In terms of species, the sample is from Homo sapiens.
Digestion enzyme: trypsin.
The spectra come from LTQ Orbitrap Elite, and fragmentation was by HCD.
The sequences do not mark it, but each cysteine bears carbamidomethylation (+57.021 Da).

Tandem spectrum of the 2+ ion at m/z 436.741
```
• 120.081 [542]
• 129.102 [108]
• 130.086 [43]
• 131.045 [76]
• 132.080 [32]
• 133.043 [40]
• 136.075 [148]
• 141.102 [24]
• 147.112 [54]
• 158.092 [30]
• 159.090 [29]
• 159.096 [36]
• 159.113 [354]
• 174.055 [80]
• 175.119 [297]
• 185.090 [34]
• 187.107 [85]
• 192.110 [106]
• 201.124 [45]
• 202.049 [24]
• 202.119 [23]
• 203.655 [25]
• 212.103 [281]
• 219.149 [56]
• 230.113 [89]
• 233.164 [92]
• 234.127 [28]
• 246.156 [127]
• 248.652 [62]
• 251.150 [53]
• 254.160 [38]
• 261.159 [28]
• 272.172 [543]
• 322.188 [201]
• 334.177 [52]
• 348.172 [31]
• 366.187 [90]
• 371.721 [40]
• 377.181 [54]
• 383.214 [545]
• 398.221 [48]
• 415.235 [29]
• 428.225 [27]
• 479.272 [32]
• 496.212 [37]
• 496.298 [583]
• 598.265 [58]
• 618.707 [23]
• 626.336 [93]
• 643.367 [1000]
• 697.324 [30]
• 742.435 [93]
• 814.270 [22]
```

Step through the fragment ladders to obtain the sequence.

The precursor, m/z 436.741 with charge state 2+, has neutral mass 871.467 Da.

Starting from water plus a proton (19.018), the y series reads from the C-terminus:
y1 175.119: +156.101 = R
y2 246.156: +71.037 = A
y3 383.214: +137.058 = H
y4 496.298: +113.084 = L/I
y5 643.367: +147.069 = F
y6 742.435: +99.068 = V
MH+ - last y ion: 130.04 = S with the terminal +43.01

b series, N-terminal residue first, counted from a proton (1.007):
b1 131.045: +130.038 = S with the terminal +43.01
b2 230.113: +99.068 = V
b3 377.181: +147.068 = F

The match is [Carbamyl]-SVFLHAR (calculated mass 871.466 Da). The mass differences alone cannot distinguish L from I.

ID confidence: 90%
Assigned peaks:
120.081  F immonium
131.045  b1
158.092  y1-NH3
175.119  y1
202.119  a2
212.103  b2-H2O
230.113  b2
233.164  internal-FL-CO
246.156  y2
248.652  y4++
251.150  internal-LH
261.159  internal-FL
322.188  y5++
366.187  y3-NH3
371.721  y6++
377.181  b3
383.214  y3
398.221  internal-FLH
428.225  parent-NH3++
479.272  y4-NH3
496.298  y4
626.336  y5-NH3
643.367  y5
742.435  y6